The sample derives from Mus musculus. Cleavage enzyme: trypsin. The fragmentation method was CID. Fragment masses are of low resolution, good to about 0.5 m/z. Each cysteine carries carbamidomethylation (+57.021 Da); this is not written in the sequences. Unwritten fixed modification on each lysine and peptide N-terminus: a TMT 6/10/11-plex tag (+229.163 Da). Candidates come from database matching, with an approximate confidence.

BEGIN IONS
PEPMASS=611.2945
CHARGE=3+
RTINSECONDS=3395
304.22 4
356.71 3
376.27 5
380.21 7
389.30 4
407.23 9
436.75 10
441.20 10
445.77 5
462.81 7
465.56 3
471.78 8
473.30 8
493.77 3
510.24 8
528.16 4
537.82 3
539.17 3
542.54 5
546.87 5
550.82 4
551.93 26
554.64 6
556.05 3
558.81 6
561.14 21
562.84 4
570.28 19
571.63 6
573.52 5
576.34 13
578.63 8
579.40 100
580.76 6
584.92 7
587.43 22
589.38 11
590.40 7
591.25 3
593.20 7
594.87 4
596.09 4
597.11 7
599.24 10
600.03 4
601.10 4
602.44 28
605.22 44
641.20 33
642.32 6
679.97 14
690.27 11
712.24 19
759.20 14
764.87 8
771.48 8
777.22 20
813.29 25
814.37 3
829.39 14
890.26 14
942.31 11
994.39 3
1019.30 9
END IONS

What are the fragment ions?
m/z 304.22: y2
m/z 441.20: y3
m/z 570.28: y4
m/z 641.20: y5
m/z 712.24: y6
m/z 813.29: y7
m/z 407.23: y7++
m/z 942.31: y8
m/z 471.78: y8++
m/z 528.16: y9++
m/z 561.14: b3
m/z 690.27: b4
m/z 777.22: b5
m/z 890.26: b6
m/z 1019.30: b7
m/z 510.24: b7++
m/z 764.87: b12++
m/z 829.39: b13++
m/z 759.20: b5-H2O
m/z 587.43: b9-H2O++
m/z 605.22: parent-H2O+++
m/z 642.32: y5 13C
m/z 814.37: y7 13C

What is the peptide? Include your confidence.
MAEESLETAAEHER
Probability correct: 0.99
Runners-up: none in contention

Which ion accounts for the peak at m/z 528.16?
The annotation at m/z 528.16 is y9++, which stands for the last 9 residues (LETAAEHER), charge 2+.

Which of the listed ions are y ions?
y2, y3, y4, y5, y6, y7, y8 and y9.

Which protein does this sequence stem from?
Exocyst complex component 6B (Exoc6b, A6H5Z3), residues 6 to 19.